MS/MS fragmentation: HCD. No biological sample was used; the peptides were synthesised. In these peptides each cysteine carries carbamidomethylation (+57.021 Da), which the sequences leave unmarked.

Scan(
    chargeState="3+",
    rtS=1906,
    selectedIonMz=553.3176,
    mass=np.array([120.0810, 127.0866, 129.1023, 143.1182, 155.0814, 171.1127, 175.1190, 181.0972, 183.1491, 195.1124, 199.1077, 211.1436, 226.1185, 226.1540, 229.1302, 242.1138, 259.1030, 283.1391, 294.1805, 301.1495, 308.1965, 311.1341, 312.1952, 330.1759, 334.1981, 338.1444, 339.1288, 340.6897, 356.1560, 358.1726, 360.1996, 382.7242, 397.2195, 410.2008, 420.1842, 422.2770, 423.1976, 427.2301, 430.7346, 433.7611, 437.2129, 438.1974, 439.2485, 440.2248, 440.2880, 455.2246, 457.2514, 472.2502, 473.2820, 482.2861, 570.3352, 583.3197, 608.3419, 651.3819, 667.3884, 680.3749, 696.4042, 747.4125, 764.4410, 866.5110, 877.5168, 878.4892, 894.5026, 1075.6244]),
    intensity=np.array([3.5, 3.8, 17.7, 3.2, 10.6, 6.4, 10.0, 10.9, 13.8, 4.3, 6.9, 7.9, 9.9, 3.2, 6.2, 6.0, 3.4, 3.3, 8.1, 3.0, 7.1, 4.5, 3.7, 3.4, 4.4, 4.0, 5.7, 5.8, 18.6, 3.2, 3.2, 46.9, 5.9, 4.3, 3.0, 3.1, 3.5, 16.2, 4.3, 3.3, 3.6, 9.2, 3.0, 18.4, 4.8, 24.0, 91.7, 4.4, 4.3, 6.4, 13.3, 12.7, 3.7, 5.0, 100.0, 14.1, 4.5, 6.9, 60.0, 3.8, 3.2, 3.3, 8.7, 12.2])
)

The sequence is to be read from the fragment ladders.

Precursor record: m/z 553.3176 | charge 3+ | neutral mass 1656.931 Da.

The y ladder begins at 19.018 (water plus a proton) and is read from the C-terminus:
y1 175.1190: +156.1012 = R
y3 360.1996: +185.0806 = a gap that may be A + N, or G + Q (this step gives no order)
y4 457.2514: +97.0518 = P
y5 570.3352: +113.0838 = L/I
y6 667.3884: +97.0532 = P
y7 764.4410: +97.0526 = P
y8 877.5168: +113.0758 = L/I
y10 1075.6244: +198.1076 = a gap that may be P + T (this step gives no order)
Interval from the last y ion to the full peptide (MH+): 582.31 = a stretch of undetermined residues

b-ion ladder, read starting at the N-terminus, from a single proton (1.007):
b2 155.0814: +154.0741 = a gap that may be G + P (this step gives no order)
b3 242.1138: +87.0324 = S
b4 356.1560: +114.0422 = N
b5 455.2246: +99.0686 = V
b6 583.3197: +128.0951 = K
b7 680.3749: +97.0552 = P
b9 894.5026: +214.1277 = a gap that may be L/I + T (this step gives no order)

Joining the ladders at b 680.3749 and y 877.5168: 101.05 = T

So far the sequence reads {154.0741}SNVKPTLPPLP{185.0806}R, with masses in place of the unread parts. Mass does not tell L from I, so L stands for either.

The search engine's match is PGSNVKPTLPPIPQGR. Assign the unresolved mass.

PG weighs 154.074, for the gap of 154.0741.
QG weighs 185.080, for the gap of 185.0806.
Peptide mass: 1656.931 Da (calculated).

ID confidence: very high
Labelled peaks:
ion	m/z
y6+	667.3884
y4+	457.2514
y7+	764.4410
y7++	382.7242
b5+	455.2246
b4+	356.1560
y4-NH3+	440.2248
a5+	427.2301
b7+	680.3749
int. LP-CO	183.1491
y5+	570.3352
b6+	583.3197
y10+	1075.6244
int. PT-H2O	181.0972
b2+	155.0814
y1+	175.1190
int. PQ	226.1185
b5-NH3+	438.1974
b9+	894.5026
int. LP	211.1436
int. LPP	308.1965
int. PT	199.1077
y7-NH3+	747.4125
int. PT-CO	171.1127
y4++	229.1302
b3+	242.1138
b7++	340.6897
b4-NH3+	339.1288
int. KPTL	440.2880
y6++	334.1981
int. PP	195.1124
b4-H2O+	338.1444
a2+	127.0866
a9+	866.5110
b5-H2O+	437.2129
int. GSN	259.1030
int. PQG	283.1391
y8+	877.5168
int. KP	226.1540
int. GSNV	358.1726
y3+	360.1996
int. SNV	301.1495